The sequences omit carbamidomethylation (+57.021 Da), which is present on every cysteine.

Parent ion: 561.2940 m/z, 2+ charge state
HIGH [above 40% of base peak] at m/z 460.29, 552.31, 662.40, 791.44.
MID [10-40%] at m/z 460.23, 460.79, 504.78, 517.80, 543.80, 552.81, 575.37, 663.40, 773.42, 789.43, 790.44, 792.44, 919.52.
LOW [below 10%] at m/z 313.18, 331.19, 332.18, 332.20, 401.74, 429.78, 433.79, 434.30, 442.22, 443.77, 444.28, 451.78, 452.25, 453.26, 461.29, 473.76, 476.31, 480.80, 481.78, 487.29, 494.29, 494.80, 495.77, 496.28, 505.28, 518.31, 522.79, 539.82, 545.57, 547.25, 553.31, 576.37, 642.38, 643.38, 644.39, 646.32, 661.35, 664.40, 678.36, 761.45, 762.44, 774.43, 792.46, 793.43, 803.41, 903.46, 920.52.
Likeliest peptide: SDKESVRTSL [near certain]
Modifications: none
Calculated mass: 1120.5724 Da
Mass error: +0.9 ppm
Explained intensity: 57%
Backbone bonds with an ion: 7 of 9
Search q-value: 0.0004
Precursor neutral mass: 1120.573 Da
Peak identities:
y4	476.31
y5 +V	575.37
y6 +S	662.40
y7 +E	791.44
y8 +K	919.52
y9++ +D	517.80
b3 +SDK	331.19
b4 +E	460.23
b5 +S	547.25
b6 +V	646.32
b8 +RT	903.46
y6-H2O	644.39
y7-H2O	773.42
b3-H2O	313.18
b4-H2O	442.22
parent-H2O++	552.31
y5 iso1	576.37
y6 iso1	663.40
y7 iso1	792.44
y8 iso1	920.52

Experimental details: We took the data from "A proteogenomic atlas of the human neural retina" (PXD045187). Taxonomy: Homo sapiens. Sample details: material: neural retina; clinical group: healthy (no visual impairment). Peptides were generated by digestion with chymotrypsin. MS used: timsTOF Pro 2. Expect fragment mass errors of up to 0.5 m/z.